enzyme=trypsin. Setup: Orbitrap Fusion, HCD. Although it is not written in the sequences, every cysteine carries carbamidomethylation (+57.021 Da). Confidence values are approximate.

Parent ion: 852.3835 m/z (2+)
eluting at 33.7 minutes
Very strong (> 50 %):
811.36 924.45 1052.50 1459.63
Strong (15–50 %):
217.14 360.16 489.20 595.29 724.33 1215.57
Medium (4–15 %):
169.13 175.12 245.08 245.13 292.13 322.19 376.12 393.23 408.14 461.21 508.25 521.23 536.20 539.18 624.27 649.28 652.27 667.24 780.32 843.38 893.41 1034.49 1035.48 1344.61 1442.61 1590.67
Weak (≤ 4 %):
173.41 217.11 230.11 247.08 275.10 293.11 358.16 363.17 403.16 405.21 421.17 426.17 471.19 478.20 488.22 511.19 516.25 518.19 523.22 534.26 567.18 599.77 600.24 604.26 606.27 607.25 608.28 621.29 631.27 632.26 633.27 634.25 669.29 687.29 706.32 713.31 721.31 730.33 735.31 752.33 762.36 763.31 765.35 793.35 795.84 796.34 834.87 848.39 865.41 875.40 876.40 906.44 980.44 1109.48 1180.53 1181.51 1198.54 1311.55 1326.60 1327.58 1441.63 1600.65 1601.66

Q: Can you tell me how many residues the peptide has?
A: A total of 14 residues.

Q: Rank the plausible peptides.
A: LMDEYQLSESDAFR 0.99

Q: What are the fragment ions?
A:
m/z 175.12: y1
m/z 217.14: a2
m/z 245.08: DE internal
m/z 245.13: b2
m/z 247.08: MD internal
m/z 292.13: YQ internal
m/z 293.11: EY internal
m/z 322.19: y2
m/z 360.16: b3
m/z 376.12: MDE internal
m/z 393.23: y3
m/z 403.16: EYQ-H2O internal
m/z 405.21: YQL internal
m/z 408.14: DEY internal
m/z 421.17: EYQ internal
m/z 461.21: a4
m/z 471.19: b4-H2O
m/z 489.20: b4
m/z 508.25: y4
m/z 534.26: EYQL internal
m/z 536.20: DEYQ internal
m/z 539.18: MDEY internal
m/z 595.29: y5
m/z 599.77: y10-NH3^2
m/z 608.28: y10^2
m/z 624.27: a5
m/z 634.25: b5-H2O
m/z 652.27: b5
m/z 706.32: y6-H2O
m/z 721.31: y12-H2O^2
m/z 724.33: y6
m/z 752.33: a6
m/z 780.32: b6
m/z 793.35: y7-H2O
m/z 795.84: y13^2
m/z 796.34: y13^2+i
m/z 811.36: y7
m/z 843.38: parent-H2O^2
m/z 865.41: a7
m/z 875.40: b7-H2O
m/z 876.40: b7-H2O+i
m/z 893.41: b7
m/z 906.44: y8-H2O
m/z 924.45: y8
m/z 980.44: b8
m/z 1034.49: y9-H2O
m/z 1035.48: y9-NH3
m/z 1052.50: y9
m/z 1109.48: b9
m/z 1198.54: y10-NH3
m/z 1215.57: y10
m/z 1311.55: b11
m/z 1326.60: y11-H2O
m/z 1327.58: y11-NH3
m/z 1344.61: y11
m/z 1441.63: y12-H2O
m/z 1442.61: y12-NH3
m/z 1459.63: y12
m/z 1590.67: y13

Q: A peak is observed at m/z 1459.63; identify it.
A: It is y12 at m/z 1459.63: the last 12 residues (DEYQLSESDAFR), charge 1+.

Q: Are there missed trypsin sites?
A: No site was missed.